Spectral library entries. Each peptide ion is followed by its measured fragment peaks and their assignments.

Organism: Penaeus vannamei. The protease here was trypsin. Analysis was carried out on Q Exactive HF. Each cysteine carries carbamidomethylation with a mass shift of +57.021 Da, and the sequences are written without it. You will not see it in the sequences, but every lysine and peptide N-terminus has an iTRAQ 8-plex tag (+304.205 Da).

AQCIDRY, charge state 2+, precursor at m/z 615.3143
• 533.782 (100)
• 925.416 (71)
• 338.182 (53) [y2]
• 175.119 (51)
• 376.244 (35) [b1]
• 201.182 (35)
• 203.184 (25)
• 219.192 (23)
• 1083.516 (23)
• 226.118 (22)
• 156.077 (19)
• 205.190 (19)
• 892.447 (18) [b5]
• 854.383 (17) [y6]
• 504.302 (16) [b2]
• 147.110 (15)
• 762.355 (14)
• 1081.511 (14)
• 305.209 (14) [intact tag]
• 141.093 (14)
• 145.099 (13)
• 221.194 (13)
• 163.110 (12)
• 1087.513 (12)
• 323.218 (11)
• 217.082 (10)
• 664.336 (10) [b3]
• 524.778 (10) [b6^2]
• 143.099 (10)
• 450.790 (9)
• 726.323 (9) [y5]
• 321.156 (9) [y2-NH3]
• 110.071 (9)
• 149.117 (8)
• 136.076 (8) [imm(Y)]
• 1009.427 (8)
• 597.290 (8)
• 223.200 (8)
• 112.087 (7) [imm(R-NH3)]
• 159.104 (7)
• 253.079 (7)
• 548.284 (7) [y4-H2O]
• 139.086 (7)
• 418.295 (7)
• 286.100 (7)
• 837.366 (7)
• 606.798 (7) [precursor-NH3^2]
• 325.185 (6)
• 1065.498 (6)
• 255.108 (6)
• 1095.562 (6)
• 304.221 (6)
• 451.310 (6)
• 525.272 (6)
• 453.208 (6) [y3]
• 160.087 (6)
• 304.112 (6)
• 171.076 (5)
• 573.322 (5)
• 920.443 (5)
• 133.042 (5) [imm(C(cam))]
• 1094.564 (5)
• 348.248 (5)
• 812.411 (5)
ID confidence: 0.98